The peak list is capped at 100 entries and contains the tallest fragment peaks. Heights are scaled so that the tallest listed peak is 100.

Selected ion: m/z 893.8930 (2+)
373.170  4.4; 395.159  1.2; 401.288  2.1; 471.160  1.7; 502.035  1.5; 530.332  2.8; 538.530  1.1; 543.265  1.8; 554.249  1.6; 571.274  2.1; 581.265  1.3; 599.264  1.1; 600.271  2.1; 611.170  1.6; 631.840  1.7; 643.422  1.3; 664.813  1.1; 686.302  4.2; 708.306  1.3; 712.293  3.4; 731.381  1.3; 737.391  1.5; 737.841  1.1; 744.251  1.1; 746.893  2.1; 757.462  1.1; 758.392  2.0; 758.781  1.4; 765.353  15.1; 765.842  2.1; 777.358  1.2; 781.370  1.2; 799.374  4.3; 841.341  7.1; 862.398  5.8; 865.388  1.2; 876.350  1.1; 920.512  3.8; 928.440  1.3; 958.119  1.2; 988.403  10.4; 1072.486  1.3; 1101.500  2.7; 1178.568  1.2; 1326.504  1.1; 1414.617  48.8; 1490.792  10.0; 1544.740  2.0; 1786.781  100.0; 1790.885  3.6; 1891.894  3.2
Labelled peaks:
y5	581.265
y6	712.293
y7	841.341
y8	988.403
y9	1101.500
y12	1414.617
y15++	865.388
b4	373.170
b6	599.264
b7	686.302
b8	799.374
b8-H2O	781.370
b9-H2O	928.440
a6	571.274
p	1786.781
Suggested sequence: GSLDPESIFEMM[Oxidation]ETGK, more likely than not; else GSLDPESIFEM[Oxidation]METGK, less likely
Protein match: Exosome complex component RRP42 (EXOSC7, Q15024)
Protein positions: 245-260

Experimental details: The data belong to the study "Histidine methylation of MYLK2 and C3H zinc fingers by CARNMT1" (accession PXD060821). Species listed for the study: Caenorhabditis elegans and Homo sapiens. Experimental condition: strain: Flp-In T-REx 293 (HEK293-derived). Proteolysis: trypsin. For these measurements the instrument was timsTOF Pro.